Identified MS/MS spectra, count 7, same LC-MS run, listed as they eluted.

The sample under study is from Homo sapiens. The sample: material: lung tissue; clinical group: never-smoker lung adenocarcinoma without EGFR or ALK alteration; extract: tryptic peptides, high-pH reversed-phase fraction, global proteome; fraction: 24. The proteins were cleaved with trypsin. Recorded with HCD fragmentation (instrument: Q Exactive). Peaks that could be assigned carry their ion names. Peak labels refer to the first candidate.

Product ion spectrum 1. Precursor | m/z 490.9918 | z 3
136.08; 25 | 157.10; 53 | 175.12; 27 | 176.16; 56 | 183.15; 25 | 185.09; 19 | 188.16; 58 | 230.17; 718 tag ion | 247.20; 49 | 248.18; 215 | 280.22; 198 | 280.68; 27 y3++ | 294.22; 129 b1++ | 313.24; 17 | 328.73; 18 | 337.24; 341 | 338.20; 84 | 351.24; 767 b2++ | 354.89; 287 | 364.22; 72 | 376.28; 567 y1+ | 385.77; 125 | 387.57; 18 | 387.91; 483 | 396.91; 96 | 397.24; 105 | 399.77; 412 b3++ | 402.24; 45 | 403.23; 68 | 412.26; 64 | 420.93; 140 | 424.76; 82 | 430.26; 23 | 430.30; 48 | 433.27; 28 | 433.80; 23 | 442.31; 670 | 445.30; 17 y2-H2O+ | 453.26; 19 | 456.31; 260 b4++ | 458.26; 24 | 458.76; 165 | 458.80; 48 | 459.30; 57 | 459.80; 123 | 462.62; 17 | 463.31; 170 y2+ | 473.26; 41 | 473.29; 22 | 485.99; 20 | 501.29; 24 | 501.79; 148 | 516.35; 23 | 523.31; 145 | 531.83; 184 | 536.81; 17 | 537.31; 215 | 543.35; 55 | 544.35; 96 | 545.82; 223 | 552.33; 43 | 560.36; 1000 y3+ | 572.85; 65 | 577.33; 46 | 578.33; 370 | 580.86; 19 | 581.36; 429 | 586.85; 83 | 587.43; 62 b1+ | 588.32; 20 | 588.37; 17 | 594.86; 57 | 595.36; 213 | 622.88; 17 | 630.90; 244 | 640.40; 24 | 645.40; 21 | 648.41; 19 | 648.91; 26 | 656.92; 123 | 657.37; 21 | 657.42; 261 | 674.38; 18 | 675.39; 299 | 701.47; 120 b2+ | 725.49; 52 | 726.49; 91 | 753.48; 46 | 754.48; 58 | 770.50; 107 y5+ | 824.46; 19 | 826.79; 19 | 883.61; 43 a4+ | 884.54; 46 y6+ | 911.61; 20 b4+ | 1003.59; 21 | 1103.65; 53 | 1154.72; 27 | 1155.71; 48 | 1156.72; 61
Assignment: [TMT6plex]-K[TMT6plex]NPLPSK[TMT6plex]
Probability: 95%
PTMs: a TMT 6/10/11-plex tag on the N-terminus, a TMT 6/10/11-plex tag on K1 and a TMT 6/10/11-plex tag on K7
Molecular formula: C59[13C]12H122N13[15N]3O16
Monoisotopic mass: 1469.9538 Da
Precursor neutral mass: 1469.954 Da

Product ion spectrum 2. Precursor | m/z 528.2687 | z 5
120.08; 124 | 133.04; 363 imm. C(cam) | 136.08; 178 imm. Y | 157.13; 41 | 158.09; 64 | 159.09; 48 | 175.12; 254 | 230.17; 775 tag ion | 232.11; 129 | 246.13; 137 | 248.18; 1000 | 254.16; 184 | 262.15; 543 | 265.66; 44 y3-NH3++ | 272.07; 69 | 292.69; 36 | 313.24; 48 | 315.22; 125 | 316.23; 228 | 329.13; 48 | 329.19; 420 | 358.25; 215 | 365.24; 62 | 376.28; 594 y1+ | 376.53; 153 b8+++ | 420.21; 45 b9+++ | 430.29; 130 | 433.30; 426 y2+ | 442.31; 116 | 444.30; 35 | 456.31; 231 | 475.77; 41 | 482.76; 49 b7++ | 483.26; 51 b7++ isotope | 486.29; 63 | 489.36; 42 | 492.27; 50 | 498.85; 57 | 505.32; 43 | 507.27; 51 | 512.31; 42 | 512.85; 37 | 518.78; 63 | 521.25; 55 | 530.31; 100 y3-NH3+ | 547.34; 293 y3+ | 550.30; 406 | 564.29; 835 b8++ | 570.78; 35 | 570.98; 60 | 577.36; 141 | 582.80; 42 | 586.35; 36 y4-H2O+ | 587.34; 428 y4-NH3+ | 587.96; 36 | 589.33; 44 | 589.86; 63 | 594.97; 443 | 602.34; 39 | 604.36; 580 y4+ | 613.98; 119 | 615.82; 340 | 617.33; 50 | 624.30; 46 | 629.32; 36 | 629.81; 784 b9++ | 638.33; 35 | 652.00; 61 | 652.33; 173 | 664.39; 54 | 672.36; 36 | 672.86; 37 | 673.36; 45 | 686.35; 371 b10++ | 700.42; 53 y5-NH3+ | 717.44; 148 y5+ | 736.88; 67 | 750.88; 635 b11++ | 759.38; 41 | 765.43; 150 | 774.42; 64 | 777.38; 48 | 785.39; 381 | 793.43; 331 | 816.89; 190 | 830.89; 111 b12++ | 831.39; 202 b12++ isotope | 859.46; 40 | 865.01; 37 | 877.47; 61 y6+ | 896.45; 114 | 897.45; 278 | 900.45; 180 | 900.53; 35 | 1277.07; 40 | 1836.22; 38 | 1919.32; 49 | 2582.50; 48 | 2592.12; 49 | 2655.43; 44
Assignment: [TMT6plex]-RPHETGGYMLEC[Carbamidomethyl]VC[Carbamidomethyl]LGNGK[TMT6plex] with an M+1 precursor
Probability: 99%
PTMs: a TMT 6/10/11-plex tag on the N-terminus, carbamidomethylation on C12, carbamidomethylation on C14 and a TMT 6/10/11-plex tag on K19
Molecular formula: C106[13C]8H184N30[15N]2O33S3
Monoisotopic mass: 2635.3075 Da
Precursor neutral mass: 2636.307 Da (M+1 peak)

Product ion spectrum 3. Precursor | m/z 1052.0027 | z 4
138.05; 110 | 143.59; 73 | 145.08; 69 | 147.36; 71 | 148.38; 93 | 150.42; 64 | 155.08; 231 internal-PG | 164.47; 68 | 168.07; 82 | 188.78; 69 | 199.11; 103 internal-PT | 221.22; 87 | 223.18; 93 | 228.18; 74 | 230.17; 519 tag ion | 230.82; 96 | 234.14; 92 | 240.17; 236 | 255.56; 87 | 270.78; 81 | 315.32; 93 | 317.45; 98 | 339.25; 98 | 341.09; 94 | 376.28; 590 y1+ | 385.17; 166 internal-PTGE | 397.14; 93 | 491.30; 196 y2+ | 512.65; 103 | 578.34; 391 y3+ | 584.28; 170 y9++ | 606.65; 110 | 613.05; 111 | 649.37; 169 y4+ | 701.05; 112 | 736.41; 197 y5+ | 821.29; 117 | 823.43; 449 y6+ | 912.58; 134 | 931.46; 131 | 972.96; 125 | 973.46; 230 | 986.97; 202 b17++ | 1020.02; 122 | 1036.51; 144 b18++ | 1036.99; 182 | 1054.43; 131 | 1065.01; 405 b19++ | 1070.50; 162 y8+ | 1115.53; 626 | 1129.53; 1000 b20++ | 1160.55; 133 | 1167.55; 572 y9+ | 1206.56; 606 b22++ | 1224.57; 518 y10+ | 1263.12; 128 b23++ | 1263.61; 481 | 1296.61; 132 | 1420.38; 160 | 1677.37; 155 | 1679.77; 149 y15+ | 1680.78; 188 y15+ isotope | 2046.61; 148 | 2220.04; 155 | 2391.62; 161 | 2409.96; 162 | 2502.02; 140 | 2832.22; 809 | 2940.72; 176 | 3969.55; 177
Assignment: [TMT6plex]-AYTGFSSNSERGTEAGQVGEPGIPTGEAGPSC[Carbamidomethyl]SSASDK[TMT6plex] with an M+1 precursor
Probability: 90%
PTMs: a TMT 6/10/11-plex tag on the N-terminus, carbamidomethylation on C32 and a TMT 6/10/11-plex tag on K38
Molecular formula: C169[13C]8H277N47[15N]2O67S
Monoisotopic mass: 4202.9704 Da
Precursor neutral mass: 4203.982 Da (M+1 peak)

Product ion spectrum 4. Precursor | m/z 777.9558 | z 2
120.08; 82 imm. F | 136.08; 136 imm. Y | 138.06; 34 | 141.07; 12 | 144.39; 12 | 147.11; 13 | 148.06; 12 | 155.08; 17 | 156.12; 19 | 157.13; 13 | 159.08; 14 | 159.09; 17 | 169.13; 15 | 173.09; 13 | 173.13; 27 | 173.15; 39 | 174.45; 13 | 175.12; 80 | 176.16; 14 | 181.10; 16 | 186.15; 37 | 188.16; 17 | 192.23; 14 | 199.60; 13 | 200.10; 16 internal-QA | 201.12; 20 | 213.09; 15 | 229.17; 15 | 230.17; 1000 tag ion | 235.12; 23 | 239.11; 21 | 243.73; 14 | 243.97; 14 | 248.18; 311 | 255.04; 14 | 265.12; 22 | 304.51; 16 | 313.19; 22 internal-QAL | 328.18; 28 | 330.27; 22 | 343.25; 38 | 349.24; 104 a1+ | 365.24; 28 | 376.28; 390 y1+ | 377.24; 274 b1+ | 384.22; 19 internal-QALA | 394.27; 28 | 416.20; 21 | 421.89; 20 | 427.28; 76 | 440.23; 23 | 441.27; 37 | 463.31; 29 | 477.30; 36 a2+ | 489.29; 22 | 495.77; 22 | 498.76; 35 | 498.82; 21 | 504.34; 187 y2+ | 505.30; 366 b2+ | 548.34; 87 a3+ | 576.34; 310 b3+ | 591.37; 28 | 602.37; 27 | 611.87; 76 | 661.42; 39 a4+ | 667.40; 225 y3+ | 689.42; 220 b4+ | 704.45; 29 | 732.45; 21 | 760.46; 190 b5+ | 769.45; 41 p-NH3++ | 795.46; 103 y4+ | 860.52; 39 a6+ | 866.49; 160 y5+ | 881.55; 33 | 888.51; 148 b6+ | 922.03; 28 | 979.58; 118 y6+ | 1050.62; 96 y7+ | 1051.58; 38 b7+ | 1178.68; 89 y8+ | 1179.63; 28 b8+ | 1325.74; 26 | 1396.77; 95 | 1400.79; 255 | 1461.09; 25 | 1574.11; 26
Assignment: [TMT6plex]-FQALAQYQK[TMT6plex]
Probability: 99%
PTMs: a TMT 6/10/11-plex tag on the N-terminus and a TMT 6/10/11-plex tag on K9
Molecular formula: C67[13C]8H117N15[15N]2O18
Monoisotopic mass: 1553.8972 Da
Precursor neutral mass: 1553.897 Da

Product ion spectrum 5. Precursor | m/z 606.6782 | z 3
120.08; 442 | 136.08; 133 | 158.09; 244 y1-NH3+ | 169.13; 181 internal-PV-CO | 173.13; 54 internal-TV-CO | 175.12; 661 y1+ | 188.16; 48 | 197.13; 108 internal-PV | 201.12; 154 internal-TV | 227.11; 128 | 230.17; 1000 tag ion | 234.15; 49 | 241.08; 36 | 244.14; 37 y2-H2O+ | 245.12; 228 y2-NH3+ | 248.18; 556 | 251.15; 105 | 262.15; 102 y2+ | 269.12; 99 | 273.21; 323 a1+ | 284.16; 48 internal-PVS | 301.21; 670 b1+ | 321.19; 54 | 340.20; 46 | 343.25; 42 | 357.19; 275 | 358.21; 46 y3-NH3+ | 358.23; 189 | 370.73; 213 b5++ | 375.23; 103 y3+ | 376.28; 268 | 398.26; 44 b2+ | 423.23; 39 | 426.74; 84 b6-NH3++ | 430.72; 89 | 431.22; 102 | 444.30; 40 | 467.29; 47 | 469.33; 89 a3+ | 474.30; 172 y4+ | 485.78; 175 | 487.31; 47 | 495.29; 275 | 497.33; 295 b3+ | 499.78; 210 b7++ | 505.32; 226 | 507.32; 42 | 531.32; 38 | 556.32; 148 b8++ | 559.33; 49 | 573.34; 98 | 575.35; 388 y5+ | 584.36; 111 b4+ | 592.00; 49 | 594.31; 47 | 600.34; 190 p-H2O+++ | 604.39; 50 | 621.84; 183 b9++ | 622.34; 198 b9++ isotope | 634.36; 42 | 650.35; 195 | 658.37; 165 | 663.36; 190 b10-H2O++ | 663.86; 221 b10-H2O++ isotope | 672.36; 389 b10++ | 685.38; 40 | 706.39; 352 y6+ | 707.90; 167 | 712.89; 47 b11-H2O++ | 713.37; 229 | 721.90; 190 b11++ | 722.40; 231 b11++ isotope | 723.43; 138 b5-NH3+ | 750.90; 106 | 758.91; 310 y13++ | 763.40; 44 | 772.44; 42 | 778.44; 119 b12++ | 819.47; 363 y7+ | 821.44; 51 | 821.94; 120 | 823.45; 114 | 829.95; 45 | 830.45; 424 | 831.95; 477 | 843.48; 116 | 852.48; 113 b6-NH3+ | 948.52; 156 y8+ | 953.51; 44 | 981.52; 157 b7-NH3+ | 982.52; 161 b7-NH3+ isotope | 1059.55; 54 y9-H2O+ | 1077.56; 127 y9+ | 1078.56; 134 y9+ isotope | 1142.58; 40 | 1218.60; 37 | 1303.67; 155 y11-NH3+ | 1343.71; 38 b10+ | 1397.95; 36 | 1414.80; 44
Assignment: [TMT6plex]-APVSREELMTVLSR with an M+1 precursor
Probability: 99%
PTMs: a TMT 6/10/11-plex tag on the N-terminus
Molecular formula: C75[13C]4H138N21[15N]O24S
Monoisotopic mass: 1816.0080 Da
Precursor neutral mass: 1817.013 Da (M+1 peak)

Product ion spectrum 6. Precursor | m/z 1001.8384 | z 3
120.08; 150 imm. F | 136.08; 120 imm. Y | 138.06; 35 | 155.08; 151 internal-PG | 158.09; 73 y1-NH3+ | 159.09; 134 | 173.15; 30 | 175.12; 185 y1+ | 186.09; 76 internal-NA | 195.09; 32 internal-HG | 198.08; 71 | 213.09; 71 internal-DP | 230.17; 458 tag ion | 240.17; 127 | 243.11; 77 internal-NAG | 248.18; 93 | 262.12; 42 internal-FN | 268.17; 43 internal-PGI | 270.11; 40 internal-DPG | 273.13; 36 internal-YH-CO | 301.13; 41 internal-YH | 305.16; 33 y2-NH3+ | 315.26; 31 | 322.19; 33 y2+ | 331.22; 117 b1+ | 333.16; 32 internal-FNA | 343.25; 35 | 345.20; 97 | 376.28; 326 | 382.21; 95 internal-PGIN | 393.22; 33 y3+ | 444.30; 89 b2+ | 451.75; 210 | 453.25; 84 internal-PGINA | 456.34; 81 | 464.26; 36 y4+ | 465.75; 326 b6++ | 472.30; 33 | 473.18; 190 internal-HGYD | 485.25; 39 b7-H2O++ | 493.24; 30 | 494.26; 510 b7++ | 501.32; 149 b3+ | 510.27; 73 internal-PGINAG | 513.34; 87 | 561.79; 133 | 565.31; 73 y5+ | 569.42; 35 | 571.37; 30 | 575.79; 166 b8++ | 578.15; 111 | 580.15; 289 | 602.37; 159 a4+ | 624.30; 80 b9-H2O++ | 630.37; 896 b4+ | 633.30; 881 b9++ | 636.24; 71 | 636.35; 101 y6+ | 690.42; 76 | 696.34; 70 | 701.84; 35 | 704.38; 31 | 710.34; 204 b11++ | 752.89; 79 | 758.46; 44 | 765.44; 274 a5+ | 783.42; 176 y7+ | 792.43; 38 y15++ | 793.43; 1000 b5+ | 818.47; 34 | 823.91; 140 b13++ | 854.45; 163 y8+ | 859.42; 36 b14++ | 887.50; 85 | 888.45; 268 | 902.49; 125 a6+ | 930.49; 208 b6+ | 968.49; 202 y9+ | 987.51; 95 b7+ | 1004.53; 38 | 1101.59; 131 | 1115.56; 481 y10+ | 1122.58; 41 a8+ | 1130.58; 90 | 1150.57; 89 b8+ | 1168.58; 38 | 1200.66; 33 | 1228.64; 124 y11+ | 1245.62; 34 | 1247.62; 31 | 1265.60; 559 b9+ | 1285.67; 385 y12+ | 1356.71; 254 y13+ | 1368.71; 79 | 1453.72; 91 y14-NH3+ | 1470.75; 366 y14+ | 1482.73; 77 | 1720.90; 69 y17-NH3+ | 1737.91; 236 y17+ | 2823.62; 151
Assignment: [TMT6plex]-TLGEYHGYDPGINAGIFNAFATAAFR with an M+1 precursor
Probability: 99%
PTMs: a TMT 6/10/11-plex tag on the N-terminus
Molecular formula: C136[13C]4H201N34[15N]O39
Monoisotopic mass: 3001.4925 Da
Precursor neutral mass: 3002.493 Da (M+1 peak)

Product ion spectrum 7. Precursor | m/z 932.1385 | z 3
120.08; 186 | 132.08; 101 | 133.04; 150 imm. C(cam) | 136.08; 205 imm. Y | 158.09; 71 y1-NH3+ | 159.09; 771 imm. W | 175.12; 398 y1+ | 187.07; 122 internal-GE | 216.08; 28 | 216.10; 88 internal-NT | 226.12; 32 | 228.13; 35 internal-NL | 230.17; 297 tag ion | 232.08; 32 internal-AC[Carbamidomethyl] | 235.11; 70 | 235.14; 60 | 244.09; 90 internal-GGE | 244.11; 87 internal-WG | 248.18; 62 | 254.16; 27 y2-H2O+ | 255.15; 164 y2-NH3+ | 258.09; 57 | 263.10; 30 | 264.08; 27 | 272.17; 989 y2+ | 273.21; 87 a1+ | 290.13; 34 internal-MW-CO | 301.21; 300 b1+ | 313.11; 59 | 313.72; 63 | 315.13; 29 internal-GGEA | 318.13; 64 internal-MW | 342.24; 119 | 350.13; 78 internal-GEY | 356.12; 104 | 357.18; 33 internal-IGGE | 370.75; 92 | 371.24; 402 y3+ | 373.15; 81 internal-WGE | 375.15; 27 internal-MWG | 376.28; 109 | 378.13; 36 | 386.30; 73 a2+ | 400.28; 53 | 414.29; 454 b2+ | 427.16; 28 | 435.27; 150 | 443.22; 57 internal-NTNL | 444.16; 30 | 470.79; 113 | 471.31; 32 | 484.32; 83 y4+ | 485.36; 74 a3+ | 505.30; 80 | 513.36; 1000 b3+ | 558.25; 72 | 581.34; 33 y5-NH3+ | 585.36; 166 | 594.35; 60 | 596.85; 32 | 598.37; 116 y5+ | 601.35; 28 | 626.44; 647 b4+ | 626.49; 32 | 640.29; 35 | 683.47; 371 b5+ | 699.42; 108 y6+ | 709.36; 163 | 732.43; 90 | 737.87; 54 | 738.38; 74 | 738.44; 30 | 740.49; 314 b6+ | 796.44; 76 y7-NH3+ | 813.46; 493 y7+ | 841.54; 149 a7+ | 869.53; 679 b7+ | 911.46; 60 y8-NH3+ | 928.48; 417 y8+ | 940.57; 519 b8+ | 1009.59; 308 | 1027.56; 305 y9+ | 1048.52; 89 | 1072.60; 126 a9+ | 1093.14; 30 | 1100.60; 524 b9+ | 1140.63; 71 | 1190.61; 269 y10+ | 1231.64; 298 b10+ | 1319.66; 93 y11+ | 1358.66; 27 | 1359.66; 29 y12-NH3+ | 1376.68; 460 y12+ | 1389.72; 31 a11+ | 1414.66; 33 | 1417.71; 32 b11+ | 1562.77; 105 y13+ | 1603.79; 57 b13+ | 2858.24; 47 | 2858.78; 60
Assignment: [TMT6plex]-ALVIGGEAC[Carbamidomethyl]MWGEYVDNTNLVPR with an M+1 precursor
Probability: 99%
PTMs: a TMT 6/10/11-plex tag on the N-terminus and carbamidomethylation on C9
Molecular formula: C120[13C]4H194N31[15N]O37S2
Monoisotopic mass: 2792.3829 Da
Precursor neutral mass: 2793.394 Da (M+1 peak)